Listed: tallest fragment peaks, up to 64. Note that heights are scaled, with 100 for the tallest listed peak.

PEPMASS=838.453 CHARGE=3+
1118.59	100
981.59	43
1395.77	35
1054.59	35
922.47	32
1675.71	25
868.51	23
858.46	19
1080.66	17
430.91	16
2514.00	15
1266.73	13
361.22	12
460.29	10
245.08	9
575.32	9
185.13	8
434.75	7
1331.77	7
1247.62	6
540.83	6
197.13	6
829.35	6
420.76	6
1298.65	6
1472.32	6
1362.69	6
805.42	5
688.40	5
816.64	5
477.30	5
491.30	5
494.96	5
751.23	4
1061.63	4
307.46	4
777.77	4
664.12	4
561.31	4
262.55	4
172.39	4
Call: ALVM(ox)RPALIVADEPVSM(ox)LDVSVR (confidence 99%)
Mods: oxidation on M4 and oxidation on M17
Theoretical neutral mass: 2512.3393 Da
Taxon: Nitrososphaera viennensis
Observed mass: 2512.337 Da
Fragment matches:
  185.13 b2
  197.13 int PV
  245.08 int DE
  361.22 y3
  434.75 b8++
  460.29 y4
  491.30 b9++
  540.83 b10++
  575.32 y5
  688.40 y6
  858.46 y8-CH4SO
  868.51 b8
  922.47 y8
  981.59 b9
  1054.59 y10-CH4SO
  1080.66 b10
  1118.59 y10
  1247.62 y11
  1266.73 b12
  1298.65 y12-CH4SO
  1331.77 b13-CH4SO
  1395.77 b13

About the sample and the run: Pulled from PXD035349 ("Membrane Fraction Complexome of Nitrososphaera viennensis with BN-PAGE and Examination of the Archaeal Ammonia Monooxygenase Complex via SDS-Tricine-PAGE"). The sample was obtained from Nitrososphaera viennensis EN76. Recorded for this sample: strain: EN76; material: membrane fraction; medium: freshwater medium with ammonium chloride and pyruvate; setting: continuous bioreactor culture; extract: n-dodecyl-beta-D-maltoside solubilised membrane proteins, gel bands. Digestion of the proteins employed trypsin. The measurements were made on Q Exactive HF. Fragments with a clear isotope pattern were recalculated as singly charged ions.